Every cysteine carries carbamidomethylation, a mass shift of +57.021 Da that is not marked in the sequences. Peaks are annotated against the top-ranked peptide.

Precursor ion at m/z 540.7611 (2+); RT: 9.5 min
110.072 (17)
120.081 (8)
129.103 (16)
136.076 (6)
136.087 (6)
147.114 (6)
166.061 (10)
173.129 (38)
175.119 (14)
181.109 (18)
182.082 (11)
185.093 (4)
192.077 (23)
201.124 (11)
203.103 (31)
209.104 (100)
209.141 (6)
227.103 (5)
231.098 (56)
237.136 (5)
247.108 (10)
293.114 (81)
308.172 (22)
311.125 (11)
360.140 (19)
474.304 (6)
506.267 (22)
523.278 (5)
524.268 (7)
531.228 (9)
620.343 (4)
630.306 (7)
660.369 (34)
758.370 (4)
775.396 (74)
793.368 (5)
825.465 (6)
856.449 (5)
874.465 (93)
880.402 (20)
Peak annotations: imm(H) = 110.07, y1-H2O = 129.10, imm(Y) = 136.08, y1 = 147.11, a2 = 173.13, b2 = 201.12, y5 = 630.31, y6 = 793.37, y7 = 880.40
Peptide call: SISYVSHCK, probable
PTMs: only the fixed ones
Theoretical neutral mass: 1079.5070 Da
Precursor error: +0.6 ppm
Bonds covered: 4 of 8
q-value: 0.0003

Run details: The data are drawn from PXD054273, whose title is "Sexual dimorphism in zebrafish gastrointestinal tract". Organism: Danio rerio. GI tract homogenized in 1% SDS with sonication; proteins run ~2 cm into 12% SDS-PAGE, in-gel reduction, alkylation and trypsin digestion; peptides extracted with formic acid/acetonitrile; label-free LC-MS/MS on Q Exactive HF. Sample details: material: gastrointestinal tract. Protease: trypsin. Fragmentation: HCD; instrument: Q Exactive HF.